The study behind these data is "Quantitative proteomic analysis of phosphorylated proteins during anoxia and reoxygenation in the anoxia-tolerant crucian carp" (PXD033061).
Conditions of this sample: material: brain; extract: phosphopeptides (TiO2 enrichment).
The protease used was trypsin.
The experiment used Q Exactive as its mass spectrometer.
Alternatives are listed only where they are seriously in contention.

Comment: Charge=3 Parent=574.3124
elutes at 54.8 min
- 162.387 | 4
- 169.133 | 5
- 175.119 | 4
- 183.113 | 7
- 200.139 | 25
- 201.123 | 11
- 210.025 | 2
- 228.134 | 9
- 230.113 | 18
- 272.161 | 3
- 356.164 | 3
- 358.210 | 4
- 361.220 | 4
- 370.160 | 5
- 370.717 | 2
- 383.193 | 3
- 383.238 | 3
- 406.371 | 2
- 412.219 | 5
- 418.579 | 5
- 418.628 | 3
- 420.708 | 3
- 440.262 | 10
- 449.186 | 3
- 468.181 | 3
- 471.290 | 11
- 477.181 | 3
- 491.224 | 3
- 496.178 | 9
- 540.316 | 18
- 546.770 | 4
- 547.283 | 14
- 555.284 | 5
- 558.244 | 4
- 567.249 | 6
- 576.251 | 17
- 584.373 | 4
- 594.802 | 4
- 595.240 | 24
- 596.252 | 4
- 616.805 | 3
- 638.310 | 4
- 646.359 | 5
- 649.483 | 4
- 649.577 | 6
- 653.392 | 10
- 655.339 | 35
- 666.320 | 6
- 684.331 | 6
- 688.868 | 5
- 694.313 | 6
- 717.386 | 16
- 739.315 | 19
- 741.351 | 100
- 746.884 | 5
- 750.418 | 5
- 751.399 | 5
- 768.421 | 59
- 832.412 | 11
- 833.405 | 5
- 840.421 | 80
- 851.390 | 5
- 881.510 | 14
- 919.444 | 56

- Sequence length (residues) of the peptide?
  Number of residues: 16.

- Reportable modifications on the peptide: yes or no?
  No modification to report.

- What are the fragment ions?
  y3 383.238, y4 440.262, y5 555.284, y6 684.331, y7 741.351, y8 840.421, y8²⁺ 420.708, b6 655.339, b7 768.421, b8 881.510, y6-H2O 666.320, b6-NH3 638.310, b7-H2O 750.418, b7-NH3 751.399, a2 201.123, int(NL-CO) 200.139, int(NL) 228.134, int(PSNL) 412.219

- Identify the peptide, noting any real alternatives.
  DIKPSNLLVGEDGHVK [0.99]

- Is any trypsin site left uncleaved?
  No missed cleavages.

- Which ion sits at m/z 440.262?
  At m/z 440.262 the ion is y4, which denotes the last 4 residues (GHVK), charge 1+.

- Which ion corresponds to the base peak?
  That peak, m/z 741.351, is y7: the last 7 residues (GEDGHVK), charge 1+.

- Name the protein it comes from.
  calcium/calmodulin-dependent protein kinase (LOC113038812, A0A6P6IYA8, Carassius auratus), residues 348 to 363 (shared; other genes: 2).